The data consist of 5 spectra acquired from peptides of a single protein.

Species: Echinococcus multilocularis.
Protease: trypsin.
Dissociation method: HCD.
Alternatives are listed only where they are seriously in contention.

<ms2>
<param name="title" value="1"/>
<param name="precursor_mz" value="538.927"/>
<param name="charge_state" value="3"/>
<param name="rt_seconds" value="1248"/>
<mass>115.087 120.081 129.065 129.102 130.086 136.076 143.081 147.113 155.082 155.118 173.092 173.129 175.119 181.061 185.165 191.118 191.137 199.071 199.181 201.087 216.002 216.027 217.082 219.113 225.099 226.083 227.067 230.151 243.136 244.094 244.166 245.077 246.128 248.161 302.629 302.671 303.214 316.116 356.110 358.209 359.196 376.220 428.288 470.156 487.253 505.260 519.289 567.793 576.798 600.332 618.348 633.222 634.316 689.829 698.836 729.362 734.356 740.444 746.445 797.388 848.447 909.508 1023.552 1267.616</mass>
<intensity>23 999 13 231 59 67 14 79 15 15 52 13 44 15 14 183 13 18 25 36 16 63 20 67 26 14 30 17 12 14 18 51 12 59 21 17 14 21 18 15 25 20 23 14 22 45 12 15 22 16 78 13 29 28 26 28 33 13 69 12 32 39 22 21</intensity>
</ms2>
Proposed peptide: FAEDENYKLEQTK
ID confidence: firm, 99%
Other candidates: nothing close
Marked peaks:
- 147.113: y(1)+
- 248.161: y(2)+
- 376.220: y(3)+
- 505.260: y(4)+
- 618.348: y(5)+
- 746.445: y(6)+
- 909.508: y(7)+
- 1023.552: y(8)+
- 576.798: y(9)++
- 1267.616: y(10)+
- 634.316: y(10)++
- 698.836: y(11)++
- 734.356: y(12)++
- 219.113: b(2)+
- 129.102: y(1)-H2O+
- 130.086: y(1)-NH3+
- 230.151: y(2)-H2O+
- 358.209: y(3)-H2O+
- 359.196: y(3)-NH3+
- 487.253: y(4)-H2O+
- 600.332: y(5)-H2O+
- 567.793: y(9)-H2O++
- 689.829: y(11)-H2O++
- 191.118: a(2)+
- 173.092: int AE-CO
- 201.087: int AE
- 217.082: int ED-CO
- 226.083: int EN-H2O
- 227.067: int ED-H2O
- 243.136: int LE
- 244.094: int EN
- 245.077: int ED
- 316.116: int AED
- 120.081: imm. F
- 136.076: imm. Y

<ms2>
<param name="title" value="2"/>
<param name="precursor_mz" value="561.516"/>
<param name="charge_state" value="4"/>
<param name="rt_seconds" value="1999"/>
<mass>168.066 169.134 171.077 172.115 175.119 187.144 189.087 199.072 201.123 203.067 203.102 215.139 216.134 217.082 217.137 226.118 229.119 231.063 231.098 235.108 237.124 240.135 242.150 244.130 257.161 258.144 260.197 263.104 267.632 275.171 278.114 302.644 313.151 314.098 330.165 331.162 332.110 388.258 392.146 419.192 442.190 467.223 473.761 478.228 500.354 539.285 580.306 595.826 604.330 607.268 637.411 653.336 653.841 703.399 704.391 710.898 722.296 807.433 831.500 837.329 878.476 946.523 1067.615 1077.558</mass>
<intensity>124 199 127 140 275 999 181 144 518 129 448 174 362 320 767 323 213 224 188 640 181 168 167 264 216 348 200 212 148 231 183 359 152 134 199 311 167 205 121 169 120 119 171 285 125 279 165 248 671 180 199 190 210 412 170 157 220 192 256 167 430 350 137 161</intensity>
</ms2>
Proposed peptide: SKDFEDDTDLMDKVSELQK
ID confidence: firm, 99%
Other candidates: nothing close
Marked peaks:
- 275.171: y(2)+
- 388.258: y(3)+
- 604.330: y(5)+
- 703.399: y(6)+
- 831.500: y(7)+
- 946.523: y(8)+
- 473.761: y(8)++
- 1077.558: y(9)+
- 539.285: y(9)++
- 595.826: y(10)++
- 653.336: y(11)++
- 216.134: b(2)+
- 331.162: b(3)+
- 478.228: b(4)+
- 607.268: b(5)+
- 722.296: b(6)+
- 837.329: b(7)+
- 257.161: y(2)-H2O+
- 258.144: y(2)-NH3+
- 313.151: b(3)-H2O+
- 314.098: int DDT-H2O
- 330.165: int TDL
- 332.110: int DDT
- 392.146: int DFE
- 653.841: y(11)++ M+1

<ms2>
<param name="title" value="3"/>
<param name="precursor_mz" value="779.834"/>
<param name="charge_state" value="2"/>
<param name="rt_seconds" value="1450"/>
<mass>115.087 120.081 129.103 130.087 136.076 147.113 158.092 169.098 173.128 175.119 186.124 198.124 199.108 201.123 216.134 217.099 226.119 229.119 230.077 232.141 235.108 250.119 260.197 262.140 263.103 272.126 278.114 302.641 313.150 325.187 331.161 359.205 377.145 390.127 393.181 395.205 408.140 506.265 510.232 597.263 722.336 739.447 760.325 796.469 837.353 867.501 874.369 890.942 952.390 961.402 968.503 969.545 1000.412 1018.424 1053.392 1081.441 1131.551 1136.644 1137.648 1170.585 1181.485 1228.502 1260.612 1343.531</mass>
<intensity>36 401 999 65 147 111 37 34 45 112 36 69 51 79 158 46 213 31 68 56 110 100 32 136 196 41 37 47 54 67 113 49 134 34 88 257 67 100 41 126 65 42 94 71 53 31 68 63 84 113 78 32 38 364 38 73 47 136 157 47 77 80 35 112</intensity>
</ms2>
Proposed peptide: SKDFEDDTDLMDK
ID confidence: firm, 99%
Other candidates: nothing close
Marked peaks:
- 147.113: y(1)+
- 262.140: y(2)+
- 393.181: y(3)+
- 506.265: y(4)+
- 722.336: y(6)+
- 952.390: y(8)+
- 1081.441: y(9)+
- 1228.502: y(10)+
- 1343.531: y(11)+
- 216.134: b(2)+
- 331.161: b(3)+
- 1053.392: b(9)+
- 129.103: y(1)-H2O+
- 130.087: y(1)-NH3+
- 198.124: b(2)-H2O+
- 199.108: b(2)-NH3+
- 313.150: b(3)-H2O+
- 120.081: imm. F

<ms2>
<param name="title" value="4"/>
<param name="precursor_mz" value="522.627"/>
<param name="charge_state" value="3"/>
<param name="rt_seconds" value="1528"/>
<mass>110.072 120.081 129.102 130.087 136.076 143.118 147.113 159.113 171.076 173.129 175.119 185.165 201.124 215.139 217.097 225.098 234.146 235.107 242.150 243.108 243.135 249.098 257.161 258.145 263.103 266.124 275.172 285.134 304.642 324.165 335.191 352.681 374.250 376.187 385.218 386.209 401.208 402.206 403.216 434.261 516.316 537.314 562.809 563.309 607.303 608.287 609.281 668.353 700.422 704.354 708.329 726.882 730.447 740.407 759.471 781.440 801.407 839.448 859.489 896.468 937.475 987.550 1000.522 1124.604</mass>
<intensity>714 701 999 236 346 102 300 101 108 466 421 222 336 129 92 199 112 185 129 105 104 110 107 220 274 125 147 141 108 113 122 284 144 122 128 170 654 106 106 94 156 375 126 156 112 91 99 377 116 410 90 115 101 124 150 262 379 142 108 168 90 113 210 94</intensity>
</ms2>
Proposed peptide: LSLQHQETLLQQK
ID confidence: firm, 99%
Other candidates: nothing close
Marked peaks:
- 147.113: y(1)+
- 275.172: y(2)+
- 516.316: y(4)+
- 730.447: y(6)+
- 859.489: y(7)+
- 987.550: y(8)+
- 1124.604: y(9)+
- 562.809: y(9)++
- 201.124: b(2)+
- 937.475: b(8)+
- 129.102: y(1)-H2O+
- 130.087: y(1)-NH3+
- 257.161: y(2)-H2O+
- 258.145: y(2)-NH3+
- 385.218: y(3)-H2O+
- 173.129: a(2)+
- 110.072: imm. H
- 563.309: y(9)++ M+1

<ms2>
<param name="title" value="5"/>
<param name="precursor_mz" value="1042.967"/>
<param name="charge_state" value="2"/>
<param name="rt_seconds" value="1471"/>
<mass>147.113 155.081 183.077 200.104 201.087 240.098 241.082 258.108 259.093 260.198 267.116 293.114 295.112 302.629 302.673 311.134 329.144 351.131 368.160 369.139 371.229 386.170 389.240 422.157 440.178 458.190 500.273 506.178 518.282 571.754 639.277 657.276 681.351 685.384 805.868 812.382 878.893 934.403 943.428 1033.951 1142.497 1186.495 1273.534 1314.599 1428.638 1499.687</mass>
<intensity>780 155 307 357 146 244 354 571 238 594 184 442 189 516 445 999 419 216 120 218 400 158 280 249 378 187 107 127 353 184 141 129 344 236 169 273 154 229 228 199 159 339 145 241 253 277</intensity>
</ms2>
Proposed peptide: EAQEQANKNEMMYEELK
ID confidence: firm, 99%
Other candidates: nothing close
Marked peaks:
- 147.113: y(1)+
- 260.198: y(2)+
- 389.240: y(3)+
- 518.282: y(4)+
- 681.351: y(5)+
- 812.382: y(6)+
- 943.428: y(7)+
- 1186.495: y(9)+
- 1314.599: y(10)+
- 1428.638: y(11)+
- 1499.687: y(12)+
- 878.893: y(14)++
- 201.087: b(2)+
- 329.144: b(3)+
- 458.190: b(4)+
- 657.276: b(6)+
- 1142.497: b(10)+
- 571.754: b(10)++
- 1273.534: b(11)+
- 371.229: y(3)-H2O+
- 500.273: y(4)-H2O+
- 805.868: y(13)-NH3++
- 934.403: y(15)-NH3++
- 183.077: b(2)-H2O+
- 311.134: b(3)-H2O+
- 440.178: b(4)-H2O+
- 639.277: b(6)-H2O+
- 1033.951: p-H2O++
- 200.104: int AQ
- 240.098: int QE-H2O
- 241.082: int EE-H2O
- 258.108: int QE
- 259.093: int EE
- 267.116: int MY-CO
- 293.114: int YE
- 295.112: int MY
- 422.157: int YEE

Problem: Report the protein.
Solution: Tropomyosin (EmuJ_000787700, A0A068Y6X9).

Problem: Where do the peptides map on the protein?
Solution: FAEDENYKLEQTK (31-43), LSLQHQETLLQQK (44-56), EAQEQANKNEMMYEELK (108-124), SKDFEDDTDLMDK (167-179), SKDFEDDTDLMDKVSELQK (167-185).

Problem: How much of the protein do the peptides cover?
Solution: The protein has 241 residues and they cover 62 of them (26%).